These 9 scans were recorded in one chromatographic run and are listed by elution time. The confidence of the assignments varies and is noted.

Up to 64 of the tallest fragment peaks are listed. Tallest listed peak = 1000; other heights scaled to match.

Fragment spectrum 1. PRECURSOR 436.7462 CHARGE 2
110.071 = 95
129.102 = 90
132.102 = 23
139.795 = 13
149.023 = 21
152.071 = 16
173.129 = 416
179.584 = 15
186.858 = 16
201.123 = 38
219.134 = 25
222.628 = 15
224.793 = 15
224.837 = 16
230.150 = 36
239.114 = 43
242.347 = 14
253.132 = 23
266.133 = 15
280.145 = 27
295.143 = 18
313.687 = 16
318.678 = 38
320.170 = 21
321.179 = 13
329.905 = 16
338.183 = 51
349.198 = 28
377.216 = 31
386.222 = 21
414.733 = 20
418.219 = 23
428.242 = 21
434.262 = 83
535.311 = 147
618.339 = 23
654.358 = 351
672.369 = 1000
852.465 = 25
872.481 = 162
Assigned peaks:
* 132.102 = y1
* 219.134 = y2
* 434.262 = y4
* 535.311 = y5
* 672.369 = y6
* 386.222 = y7²⁺
* 201.123 = b2
* 338.183 = b3
* 654.358 = b6
* 377.216 = y7-H2O²⁺
* 320.170 = b3-H2O
* 318.678 = b6-H2O²⁺
* 173.129 = a2
* 872.481 = parent
* 230.150 = internal-TK
* 239.114 = internal-HT
* 110.071 = imm H
Peptide call: TVHTKSSL, probability 99%
Explained intensity: 84%
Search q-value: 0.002
Measured neutral mass: 871.478 Da

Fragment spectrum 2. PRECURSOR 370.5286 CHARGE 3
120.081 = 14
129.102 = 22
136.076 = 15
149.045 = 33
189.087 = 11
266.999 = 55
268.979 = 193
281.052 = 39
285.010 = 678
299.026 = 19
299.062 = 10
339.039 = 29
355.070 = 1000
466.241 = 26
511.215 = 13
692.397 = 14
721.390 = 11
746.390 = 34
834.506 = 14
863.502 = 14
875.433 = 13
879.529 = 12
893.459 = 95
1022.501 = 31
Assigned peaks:
* 466.241 = y3
* 136.076 = imm Y
Peptide call: RESGTIQRY, probability 45%
Measured neutral mass: 1108.564 Da

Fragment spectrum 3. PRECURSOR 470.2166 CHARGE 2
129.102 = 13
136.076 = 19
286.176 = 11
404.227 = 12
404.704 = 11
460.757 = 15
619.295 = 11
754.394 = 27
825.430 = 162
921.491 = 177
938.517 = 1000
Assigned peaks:
* 136.076 = imm Y
Peptide call: YAKSQPDM, probability 60%
Measured neutral mass: 938.419 Da

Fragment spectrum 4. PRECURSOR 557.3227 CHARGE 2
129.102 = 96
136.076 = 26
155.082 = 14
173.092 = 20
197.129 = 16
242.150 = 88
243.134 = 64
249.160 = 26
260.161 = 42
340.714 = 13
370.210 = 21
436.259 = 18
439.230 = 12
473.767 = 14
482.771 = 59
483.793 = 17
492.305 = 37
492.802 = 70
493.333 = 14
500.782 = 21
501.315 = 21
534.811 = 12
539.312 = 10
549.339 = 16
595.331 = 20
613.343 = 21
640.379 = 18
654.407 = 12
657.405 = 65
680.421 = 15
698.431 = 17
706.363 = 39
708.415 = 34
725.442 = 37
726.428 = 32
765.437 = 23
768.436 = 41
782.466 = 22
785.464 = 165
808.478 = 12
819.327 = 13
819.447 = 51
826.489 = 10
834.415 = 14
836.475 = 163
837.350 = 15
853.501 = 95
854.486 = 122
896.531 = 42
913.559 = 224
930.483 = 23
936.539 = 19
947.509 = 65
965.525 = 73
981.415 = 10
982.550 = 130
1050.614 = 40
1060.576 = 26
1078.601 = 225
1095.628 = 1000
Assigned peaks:
* 260.161 = y2
* 657.405 = y5
* 785.464 = y6
* 913.559 = y7
* 492.802 = y8²⁺
* 613.343 = b5
* 726.428 = b6
* 854.486 = b7
* 982.550 = b8
* 242.150 = y2-H2O
* 243.134 = y2-NH3
* 370.210 = y3-H2O
* 640.379 = y5-NH3
* 768.436 = y6-NH3
* 896.531 = y7-NH3
* 439.230 = b4-H2O
* 595.331 = b5-H2O
* 708.415 = b6-H2O
* 836.475 = b7-H2O
* 965.525 = b8-NH3
* 482.771 = b8-H2O²⁺
* 173.092 = a2
* 698.431 = a6
* 826.489 = a7
Peptide call: EAKQRLQQL, probability 99%
Explained intensity: 42%
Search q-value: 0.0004
Measured neutral mass: 1112.631 Da

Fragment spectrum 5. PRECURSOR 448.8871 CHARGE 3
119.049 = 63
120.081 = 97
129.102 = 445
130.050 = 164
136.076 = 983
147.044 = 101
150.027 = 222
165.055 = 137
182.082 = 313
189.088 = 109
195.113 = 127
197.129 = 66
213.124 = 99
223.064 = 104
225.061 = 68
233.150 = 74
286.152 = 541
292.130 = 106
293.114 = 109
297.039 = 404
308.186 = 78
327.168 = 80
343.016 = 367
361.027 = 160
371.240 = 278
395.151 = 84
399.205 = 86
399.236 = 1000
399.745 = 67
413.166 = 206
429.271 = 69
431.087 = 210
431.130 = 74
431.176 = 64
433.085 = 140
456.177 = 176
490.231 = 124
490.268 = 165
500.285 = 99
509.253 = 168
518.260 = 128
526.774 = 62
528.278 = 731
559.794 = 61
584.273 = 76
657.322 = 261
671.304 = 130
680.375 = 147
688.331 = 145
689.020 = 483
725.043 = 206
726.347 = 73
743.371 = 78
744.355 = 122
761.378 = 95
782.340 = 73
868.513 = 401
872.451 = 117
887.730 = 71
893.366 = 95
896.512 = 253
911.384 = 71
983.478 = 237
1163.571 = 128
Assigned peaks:
* 182.082 = y1
* 688.331 = y5
* 286.152 = b2
* 399.236 = b3
* 528.278 = b4
* 657.322 = b5
* 744.355 = b6
* 872.451 = b7
* 518.260 = b8²⁺
* 1163.571 = b9
* 292.130 = y2-H2O
* 293.114 = y2-NH3
* 456.177 = y3-NH3
* 584.273 = y4-NH3
* 671.304 = y5-NH3
* 726.347 = b6-H2O
* 509.253 = b8-H2O²⁺
* 371.240 = a3
* 500.285 = a4
* 136.076 = imm Y
Peptide call: RELEESKYQY, probability 99%
Explained intensity: 46%
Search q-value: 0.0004
Measured neutral mass: 1343.639 Da

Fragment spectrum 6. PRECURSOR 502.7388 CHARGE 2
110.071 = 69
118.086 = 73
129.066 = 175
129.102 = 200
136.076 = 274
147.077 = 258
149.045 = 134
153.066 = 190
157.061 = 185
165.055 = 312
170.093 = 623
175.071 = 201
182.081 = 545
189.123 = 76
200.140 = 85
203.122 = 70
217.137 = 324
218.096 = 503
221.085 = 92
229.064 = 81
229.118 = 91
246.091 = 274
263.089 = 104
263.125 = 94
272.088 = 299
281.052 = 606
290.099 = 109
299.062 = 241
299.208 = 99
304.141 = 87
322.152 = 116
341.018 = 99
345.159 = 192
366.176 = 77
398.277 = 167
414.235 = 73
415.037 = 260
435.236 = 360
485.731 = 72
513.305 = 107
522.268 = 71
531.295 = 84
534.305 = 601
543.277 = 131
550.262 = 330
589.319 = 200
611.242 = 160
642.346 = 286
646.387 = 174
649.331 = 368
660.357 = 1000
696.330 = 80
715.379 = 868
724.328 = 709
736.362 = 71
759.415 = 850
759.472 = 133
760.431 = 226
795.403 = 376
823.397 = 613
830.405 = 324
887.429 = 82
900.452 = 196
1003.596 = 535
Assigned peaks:
* 182.081 = y1
* 531.295 = y4
* 715.379 = y6
* 830.405 = y7
* 175.071 = b2
* 290.099 = b3
* 611.242 = b6
* 724.328 = b7
* 823.397 = b8
* 157.061 = b2-H2O
* 272.088 = b3-H2O
* 147.077 = a2
* 696.330 = a7
* 795.403 = a8
* 304.141 = internal-PSH-H2O
* 322.152 = internal-PSH
* 435.236 = internal-PSHL
* 534.305 = internal-PSHLV
* 110.071 = imm H
* 136.076 = imm Y
Peptide call: SSDPSHLVY, probability 99%
Explained intensity: 38%
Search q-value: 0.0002
Measured neutral mass: 1003.463 Da

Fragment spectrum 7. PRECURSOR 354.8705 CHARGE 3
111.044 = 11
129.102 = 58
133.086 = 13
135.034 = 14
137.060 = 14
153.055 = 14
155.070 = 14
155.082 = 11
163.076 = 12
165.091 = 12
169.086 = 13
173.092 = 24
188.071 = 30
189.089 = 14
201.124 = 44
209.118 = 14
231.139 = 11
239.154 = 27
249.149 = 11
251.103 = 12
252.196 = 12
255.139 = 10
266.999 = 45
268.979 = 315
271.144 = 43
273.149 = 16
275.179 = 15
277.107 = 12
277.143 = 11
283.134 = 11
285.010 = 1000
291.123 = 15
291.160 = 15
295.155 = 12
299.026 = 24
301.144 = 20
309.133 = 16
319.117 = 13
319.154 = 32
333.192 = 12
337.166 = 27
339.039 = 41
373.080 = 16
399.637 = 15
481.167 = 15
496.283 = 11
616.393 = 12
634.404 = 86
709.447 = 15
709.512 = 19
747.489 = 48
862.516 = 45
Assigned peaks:
* 634.404 = y5
* 747.489 = y6
* 862.516 = y7
* 496.283 = y8²⁺
* 173.092 = a2
Peptide call: AEDIFRKAL, probability 90%
Explained intensity: 9%
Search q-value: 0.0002
Measured neutral mass: 1061.590 Da

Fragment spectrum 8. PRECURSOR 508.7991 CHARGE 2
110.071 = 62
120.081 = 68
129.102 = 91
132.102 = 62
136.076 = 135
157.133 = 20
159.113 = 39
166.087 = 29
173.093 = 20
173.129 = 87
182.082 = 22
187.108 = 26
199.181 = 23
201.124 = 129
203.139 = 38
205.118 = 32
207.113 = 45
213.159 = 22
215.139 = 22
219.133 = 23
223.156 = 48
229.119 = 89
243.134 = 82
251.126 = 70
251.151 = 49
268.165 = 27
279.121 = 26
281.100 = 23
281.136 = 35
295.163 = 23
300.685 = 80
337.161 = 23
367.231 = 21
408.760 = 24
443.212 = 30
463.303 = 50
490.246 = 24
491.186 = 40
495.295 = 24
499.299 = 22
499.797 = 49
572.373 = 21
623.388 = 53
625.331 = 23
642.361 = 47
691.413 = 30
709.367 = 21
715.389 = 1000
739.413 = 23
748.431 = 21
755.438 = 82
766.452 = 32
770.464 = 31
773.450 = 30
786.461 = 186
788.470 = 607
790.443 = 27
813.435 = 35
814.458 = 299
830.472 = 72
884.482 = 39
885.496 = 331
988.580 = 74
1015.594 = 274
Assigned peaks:
* 132.102 = y1
* 203.139 = y2
* 766.452 = y7
* 251.151 = b2
* 463.303 = b4
* 300.685 = b5²⁺
* 715.389 = b6
* 814.458 = b7
* 885.496 = b8
* 748.431 = y7-H2O
* 223.156 = a2
* 786.461 = a7
* 499.797 = parent-H2O²⁺
* 213.159 = internal-LV
* 110.071 = imm H
Peptide call: HLLVHDVAL, probability 99%
Explained intensity: 45%
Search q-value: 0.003
Measured neutral mass: 1015.584 Da

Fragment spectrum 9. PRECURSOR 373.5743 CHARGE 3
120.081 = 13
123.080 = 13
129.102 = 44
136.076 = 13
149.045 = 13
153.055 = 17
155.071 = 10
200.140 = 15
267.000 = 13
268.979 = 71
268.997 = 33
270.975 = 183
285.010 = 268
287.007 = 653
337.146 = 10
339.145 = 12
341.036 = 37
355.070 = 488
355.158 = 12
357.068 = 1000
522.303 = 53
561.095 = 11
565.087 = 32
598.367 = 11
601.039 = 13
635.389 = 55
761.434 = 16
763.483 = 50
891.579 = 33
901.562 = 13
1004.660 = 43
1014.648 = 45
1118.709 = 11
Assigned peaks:
* 522.303 = y4
* 635.389 = y5
* 763.483 = y6
* 891.579 = y7
* 1004.660 = y8
* 200.140 = a2
* 1118.709 = parent
* 120.081 = imm F
Peptide call: NLKKLFRSL, probability 90%
Explained intensity: 8%
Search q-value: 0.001
Measured neutral mass: 1117.701 Da

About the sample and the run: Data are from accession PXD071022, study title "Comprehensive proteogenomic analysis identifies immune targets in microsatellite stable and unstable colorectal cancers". Sample species: Homo sapiens. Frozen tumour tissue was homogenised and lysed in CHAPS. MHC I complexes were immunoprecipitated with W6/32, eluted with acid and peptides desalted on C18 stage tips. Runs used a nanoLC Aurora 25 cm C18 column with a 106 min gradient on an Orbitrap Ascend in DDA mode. The sample: material: primary tumor tissue (colon); clinical group: colorectal signet ring cell carcinoma; extract: HLA class I peptides (W6/32 immunoprecipitation). Digestion protocol: none (no protease). Acquired on Orbitrap Ascend.